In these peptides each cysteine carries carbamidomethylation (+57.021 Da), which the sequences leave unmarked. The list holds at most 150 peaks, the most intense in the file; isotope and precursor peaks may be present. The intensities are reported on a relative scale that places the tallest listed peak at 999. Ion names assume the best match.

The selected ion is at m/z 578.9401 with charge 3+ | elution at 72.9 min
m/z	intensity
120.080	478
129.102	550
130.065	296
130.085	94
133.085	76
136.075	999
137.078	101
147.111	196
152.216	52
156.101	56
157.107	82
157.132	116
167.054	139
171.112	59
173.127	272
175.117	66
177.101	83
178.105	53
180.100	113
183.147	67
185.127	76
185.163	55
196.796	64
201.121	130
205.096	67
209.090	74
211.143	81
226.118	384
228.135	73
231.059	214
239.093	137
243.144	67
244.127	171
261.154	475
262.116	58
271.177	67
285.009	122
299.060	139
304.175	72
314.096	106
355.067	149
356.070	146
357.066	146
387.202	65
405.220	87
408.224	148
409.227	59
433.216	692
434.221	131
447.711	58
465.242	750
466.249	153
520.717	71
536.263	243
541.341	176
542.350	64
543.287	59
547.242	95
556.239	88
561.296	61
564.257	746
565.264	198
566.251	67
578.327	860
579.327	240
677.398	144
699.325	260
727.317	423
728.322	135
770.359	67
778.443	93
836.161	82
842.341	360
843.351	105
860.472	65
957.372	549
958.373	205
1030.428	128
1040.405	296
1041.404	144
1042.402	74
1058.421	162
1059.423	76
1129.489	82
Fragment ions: 136.075 imm(Y), 465.242 y4, 564.257 b4, 433.216 b3, 129.102 y1-H2O, 957.372 b7, 120.080 imm(F), 261.154 y2, 727.317 b5, 842.341 b6, 1040.405 b8-H2O, 173.127 internal-TV-CO, 699.325 a5, 536.263 a4, 231.059 internal-N[Deamidated]D, 958.373 b7 isotope, 565.264 b4 isotope, 147.111 y1, 244.127 y2-NH3, 1058.421 b8, 466.249 y4 isotope, 408.224 y3, 677.398 y6, 1041.404 b8-H2O isotope, 728.322 b5 isotope, 434.221 b3 isotope, 201.121 internal-TV, 1030.428 a8, 843.351 b6 isotope, 137.078 imm(Y) isotope, 130.085 y1-NH3, 778.443 y7, 405.220 a3, 177.101 internal-GF-CO, 1059.423 b8 isotope, 1042.402 b8-H2O 2nd isotope, 304.175 b2, 205.096 internal-GF, 243.144 y2-H2O, 561.296 y5-NH3, 409.227 y3 isotope, 171.112 internal-LG, 262.116 internal-FN
Proposed sequence: RFEMYN[Deamidated]DTVLGFNK
Probability: 0.99
Other contenders: n/a
Mods: deamidation on N6 | Chemical formula: C78H115N19O24S | Precursor mass error: -5.7 ppm | Matched intensity: 67% | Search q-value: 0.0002 | Observed mass: 1733.798 Da | Residues the ladder does not order: R1-F2, V9-L10

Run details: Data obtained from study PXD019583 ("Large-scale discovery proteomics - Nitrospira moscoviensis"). The sample originates from Nitrospira moscoviensis. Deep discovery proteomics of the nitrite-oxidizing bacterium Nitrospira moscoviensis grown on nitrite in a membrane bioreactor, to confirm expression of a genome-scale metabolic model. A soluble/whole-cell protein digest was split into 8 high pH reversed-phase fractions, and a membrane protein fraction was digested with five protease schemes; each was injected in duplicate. Conditions of this sample: run type: fraction series; strain: M-1; genome: NZ_CP011801.1; material: cells; medium: NOB mineral salts medium with nitrite; setting: membrane bioreactor, steady state; extract: soluble protein fraction, high pH reversed-phase fractionated; fraction: high pH fraction 5. The peptides result from digestion with trypsin. The instrument in this experiment was Q Exactive.